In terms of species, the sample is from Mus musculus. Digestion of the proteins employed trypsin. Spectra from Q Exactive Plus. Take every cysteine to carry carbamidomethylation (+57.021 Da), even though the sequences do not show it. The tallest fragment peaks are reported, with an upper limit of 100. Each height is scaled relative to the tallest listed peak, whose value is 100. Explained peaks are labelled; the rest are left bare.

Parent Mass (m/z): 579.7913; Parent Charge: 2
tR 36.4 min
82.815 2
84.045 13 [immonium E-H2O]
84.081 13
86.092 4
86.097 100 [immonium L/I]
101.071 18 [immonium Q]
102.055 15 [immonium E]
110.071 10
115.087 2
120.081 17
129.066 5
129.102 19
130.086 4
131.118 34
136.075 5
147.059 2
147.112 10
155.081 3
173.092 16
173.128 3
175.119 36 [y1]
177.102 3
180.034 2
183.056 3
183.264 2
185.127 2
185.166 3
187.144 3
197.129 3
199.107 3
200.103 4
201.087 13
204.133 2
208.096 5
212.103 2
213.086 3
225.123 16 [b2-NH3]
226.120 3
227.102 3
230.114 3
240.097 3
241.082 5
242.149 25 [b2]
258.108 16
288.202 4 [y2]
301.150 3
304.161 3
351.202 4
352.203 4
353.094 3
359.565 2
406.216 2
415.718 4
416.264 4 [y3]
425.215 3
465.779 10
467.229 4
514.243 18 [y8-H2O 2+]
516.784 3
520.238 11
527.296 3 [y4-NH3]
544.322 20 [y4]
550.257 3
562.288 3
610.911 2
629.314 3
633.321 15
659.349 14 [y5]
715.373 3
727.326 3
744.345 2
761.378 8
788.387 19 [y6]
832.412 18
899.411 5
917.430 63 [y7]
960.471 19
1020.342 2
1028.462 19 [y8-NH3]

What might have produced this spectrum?
LQEEDQQLR
Reliability: 0.99
Alternatives: none
Probably co-isolated: AEGAAQLSEER [z=2] - b2 = 201.087; b3 = 258.108; y2 = 304.161; y4 = 520.238; y5 = 633.321; y6 = 761.378; y7 = 832.412; y9 = 960.471